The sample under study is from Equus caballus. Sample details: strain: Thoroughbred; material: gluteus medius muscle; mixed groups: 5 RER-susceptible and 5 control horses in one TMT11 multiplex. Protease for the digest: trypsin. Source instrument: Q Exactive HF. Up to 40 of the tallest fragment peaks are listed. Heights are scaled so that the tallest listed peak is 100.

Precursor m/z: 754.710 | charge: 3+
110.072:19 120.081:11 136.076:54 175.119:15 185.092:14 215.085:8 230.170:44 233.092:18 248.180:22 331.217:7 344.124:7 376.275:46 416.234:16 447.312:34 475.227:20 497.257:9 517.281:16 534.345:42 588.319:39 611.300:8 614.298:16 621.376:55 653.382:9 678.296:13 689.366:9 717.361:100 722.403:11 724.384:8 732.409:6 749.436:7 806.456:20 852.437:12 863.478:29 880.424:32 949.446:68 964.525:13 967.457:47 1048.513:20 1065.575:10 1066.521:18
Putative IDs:
1. (+229.16)-ADTAEYSVMTTGGQSSAK(+229.16): 99%
Mods: a TMT 6/10/11-plex tag on the N-terminus and a TMT 6/10/11-plex tag on K18; Intensity explained: 76%; Bond coverage: 16 of 17; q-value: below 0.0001; Organism: Equus caballus; Order taken from the database: A1-D2
Ion assignments:
136.08,Imm-Y
230.17,whole tag
376.28,y1
416.23,b2
447.31,y2
517.28,b3
534.35,y3
588.32,b4
621.38,y4
689.37,a5
717.36,b5
732.41,y5-NH3
749.44,y5
806.46,y6
863.48,y7
880.42,b6
949.45,b7-H2O
964.53,y8
967.46,b7
1048.51,b8-H2O
1065.58,y9
1066.52,b8
Another precursor seems to contribute: (+229.16)-M(+15.99)EGDLNEMEIQLNHANR, charge 3, m/z 753.69; its peaks: y1 175.12, y4 497.26, y5 611.30, b4 678.30, y6 724.38